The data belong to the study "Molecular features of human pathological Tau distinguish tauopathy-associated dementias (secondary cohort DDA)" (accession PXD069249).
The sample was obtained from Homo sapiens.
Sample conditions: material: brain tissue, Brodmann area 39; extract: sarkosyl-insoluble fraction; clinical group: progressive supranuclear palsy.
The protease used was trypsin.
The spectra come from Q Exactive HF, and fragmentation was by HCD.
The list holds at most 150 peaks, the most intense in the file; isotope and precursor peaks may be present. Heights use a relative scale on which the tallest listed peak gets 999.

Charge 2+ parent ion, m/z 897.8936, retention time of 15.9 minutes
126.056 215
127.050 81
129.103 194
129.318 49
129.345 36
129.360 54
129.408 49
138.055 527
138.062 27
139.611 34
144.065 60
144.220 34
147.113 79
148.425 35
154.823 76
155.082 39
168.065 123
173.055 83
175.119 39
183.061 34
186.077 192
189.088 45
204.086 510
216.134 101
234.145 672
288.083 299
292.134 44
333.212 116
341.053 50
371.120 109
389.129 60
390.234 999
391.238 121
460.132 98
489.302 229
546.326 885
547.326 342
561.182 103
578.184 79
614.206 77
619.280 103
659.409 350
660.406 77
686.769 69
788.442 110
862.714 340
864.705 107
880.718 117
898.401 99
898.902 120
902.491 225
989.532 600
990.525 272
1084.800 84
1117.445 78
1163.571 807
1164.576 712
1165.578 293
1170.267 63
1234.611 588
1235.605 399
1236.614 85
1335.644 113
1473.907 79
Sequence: GDN(deam)GDTAC(pam)SNEIGVGVSK (firm, 99%)
Elemental formula: C70H115N21O32S; Intensity explained: 68%; Bond coverage: 15 of 17; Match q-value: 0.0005; Organism: Homo sapiens; Measured neutral mass: 1793.773 Da
Ions assigned: 129.103: y1-H2O | 147.113: y1 | 173.055: b2 | 216.134: y2-H2O | 234.145: y2 | 288.083: b3 | 333.212: y3 | 389.129: int(N(deam)GDT) | 390.234: y4 | 391.238: y4 13C | 460.132: b5 | 489.302: y5 | 546.326: y6 | 547.326: y6 13C | 561.182: b6 | 614.206: b7-H2O | 659.409: y7 | 660.406: y7 13C | 788.442: y8 | 902.491: y9 | 989.532: y10 | 1163.571: y11 | 1164.576: y11 13C | 1165.578: y11 13C2 | 1234.611: y12 | 1235.605: y12 13C | 1236.614: y12 13C2 | 1335.644: y13